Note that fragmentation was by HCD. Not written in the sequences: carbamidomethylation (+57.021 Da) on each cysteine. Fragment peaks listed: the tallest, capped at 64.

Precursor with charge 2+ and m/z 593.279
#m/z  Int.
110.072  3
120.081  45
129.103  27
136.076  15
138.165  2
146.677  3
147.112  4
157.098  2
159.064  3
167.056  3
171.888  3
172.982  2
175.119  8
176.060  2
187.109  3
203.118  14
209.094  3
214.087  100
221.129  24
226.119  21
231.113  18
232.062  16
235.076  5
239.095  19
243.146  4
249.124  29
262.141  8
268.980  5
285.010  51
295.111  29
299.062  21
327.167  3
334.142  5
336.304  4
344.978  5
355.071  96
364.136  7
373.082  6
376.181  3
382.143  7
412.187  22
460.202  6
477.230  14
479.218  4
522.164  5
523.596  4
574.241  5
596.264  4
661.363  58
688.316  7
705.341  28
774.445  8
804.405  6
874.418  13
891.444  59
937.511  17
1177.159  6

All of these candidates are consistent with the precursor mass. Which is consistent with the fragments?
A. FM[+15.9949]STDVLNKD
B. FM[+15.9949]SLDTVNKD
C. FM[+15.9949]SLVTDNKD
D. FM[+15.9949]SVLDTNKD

Choose D, FM[+15.9949]SVLDTNKD. Per candidate, the matched b and y ions number 6 for A, 6 for B, 6 for C and 8 for D.

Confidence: firm
Peak identities: {"y2": 262.141, "y3": 376.181, "y4": 477.230, "y6": 705.341, "y7": 804.405, "y8": 891.444, "b2": 295.111, "b3": 382.143, "y4-NH3": 460.202, "y5-H2O": 574.241, "y6-NH3": 688.316, "y8-NH3": 874.418, "b2-CH4SO": 231.113, "b3-H2O": 364.136, "internal M[+15.9949]SV": 334.142, "F immonium": 120.081}